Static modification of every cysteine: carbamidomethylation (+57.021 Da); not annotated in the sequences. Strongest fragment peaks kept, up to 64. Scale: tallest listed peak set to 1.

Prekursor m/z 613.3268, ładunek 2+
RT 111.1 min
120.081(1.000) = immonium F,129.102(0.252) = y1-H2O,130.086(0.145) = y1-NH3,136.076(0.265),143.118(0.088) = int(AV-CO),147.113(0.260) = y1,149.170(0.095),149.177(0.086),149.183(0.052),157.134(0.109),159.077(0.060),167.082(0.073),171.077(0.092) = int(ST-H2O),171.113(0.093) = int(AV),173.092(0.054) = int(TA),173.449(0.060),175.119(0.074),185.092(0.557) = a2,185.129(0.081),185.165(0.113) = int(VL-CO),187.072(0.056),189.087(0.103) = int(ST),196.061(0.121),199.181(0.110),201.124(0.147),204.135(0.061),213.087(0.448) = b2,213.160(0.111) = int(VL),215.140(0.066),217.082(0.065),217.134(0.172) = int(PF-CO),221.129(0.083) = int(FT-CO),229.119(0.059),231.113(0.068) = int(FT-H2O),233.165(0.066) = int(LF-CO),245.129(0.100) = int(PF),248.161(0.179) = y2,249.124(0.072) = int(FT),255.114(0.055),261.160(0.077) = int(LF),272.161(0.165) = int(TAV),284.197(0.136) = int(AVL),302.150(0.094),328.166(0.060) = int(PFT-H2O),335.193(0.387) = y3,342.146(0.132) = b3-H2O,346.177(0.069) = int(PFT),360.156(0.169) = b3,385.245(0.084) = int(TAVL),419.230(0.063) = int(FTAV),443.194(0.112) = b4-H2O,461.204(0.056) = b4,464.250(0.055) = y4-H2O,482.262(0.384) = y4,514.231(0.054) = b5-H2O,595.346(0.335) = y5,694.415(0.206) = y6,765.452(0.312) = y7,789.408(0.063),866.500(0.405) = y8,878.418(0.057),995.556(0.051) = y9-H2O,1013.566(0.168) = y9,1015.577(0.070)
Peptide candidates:
1) DPFTAVLFSTK	0.99
Elemental formula: C58H88N12O17
Theoretical neutral mass: 1224.6390 Da
Explained intensity: 79%
Bonds covered: 9 of 10
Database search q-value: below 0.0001
From protein: RCK N-terminal domain-containing protein (HMPREF0397_0603, D5RBL8)
Residues: 381-391
Taxon: Fusobacterium nucleatum
Neutral mass: 1224.639 Da

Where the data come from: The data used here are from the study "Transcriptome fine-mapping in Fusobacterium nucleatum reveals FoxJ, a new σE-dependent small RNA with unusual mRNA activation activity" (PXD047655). In terms of species, the sample is from Fusobacterium nucleatum subsp. nucleatum ATCC 23726. The sample: strain: ATCC 23726; material: cells; genome: NZ_CP028109.1. enzyme=trypsin. Recorded with HCD fragmentation (instrument: Orbitrap Fusion).